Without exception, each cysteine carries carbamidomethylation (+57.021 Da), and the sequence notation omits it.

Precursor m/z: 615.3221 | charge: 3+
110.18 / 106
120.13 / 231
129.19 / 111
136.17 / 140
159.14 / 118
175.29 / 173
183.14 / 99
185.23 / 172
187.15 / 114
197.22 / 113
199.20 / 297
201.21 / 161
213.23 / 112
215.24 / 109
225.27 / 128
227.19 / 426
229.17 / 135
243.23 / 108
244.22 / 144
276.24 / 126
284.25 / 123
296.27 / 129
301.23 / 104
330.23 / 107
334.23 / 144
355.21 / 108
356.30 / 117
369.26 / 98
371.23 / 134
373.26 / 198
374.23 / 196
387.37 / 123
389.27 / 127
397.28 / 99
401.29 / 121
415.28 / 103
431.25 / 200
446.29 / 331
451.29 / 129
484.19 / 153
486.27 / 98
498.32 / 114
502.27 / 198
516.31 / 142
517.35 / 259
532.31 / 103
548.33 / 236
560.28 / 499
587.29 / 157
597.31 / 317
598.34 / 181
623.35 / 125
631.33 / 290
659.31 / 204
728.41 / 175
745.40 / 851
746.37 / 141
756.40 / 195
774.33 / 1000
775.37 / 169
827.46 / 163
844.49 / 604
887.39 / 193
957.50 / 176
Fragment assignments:
276.24  y2+ +TR
389.27  y3+ +I
446.29  y4+ +G
517.35  y5+ +A
631.33  y6+ +N
745.40  y7+ +N
373.26  y7++
844.49  y8+ +V
957.50  y9+ +L
227.19  b2+ +[+26.0157]-AE
431.25  b4+ +FG
560.28  b5+ +E
659.31  b6+ +V
774.33  b7+ +D
887.39  b8+ +I
371.23  y3-H2O+
199.20  a2+
728.41  b14++ or y7-NH3+
120.13  Imm-F
746.37  y7+ isotope
775.37  b7+ isotope
Shortlist:
  [+26.0157]-AEFGEVDILVNNAGITR	good
Precursor mass error: -1.7 ppm
Share of listed intensity explained: 53%
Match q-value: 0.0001
Neutral mass: 1842.944 Da

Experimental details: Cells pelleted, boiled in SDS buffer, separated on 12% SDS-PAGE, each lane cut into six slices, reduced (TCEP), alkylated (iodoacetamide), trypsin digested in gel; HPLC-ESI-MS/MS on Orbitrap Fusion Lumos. Recorded for this sample: organism: Salmonella enterica serovar Typhimurium; material: cells; medium: M9CA medium with glucose. Enzyme: trypsin. The experiment used Orbitrap Fusion Lumos as its mass spectrometer. Fragment m/z values are accurate only to about 0.5.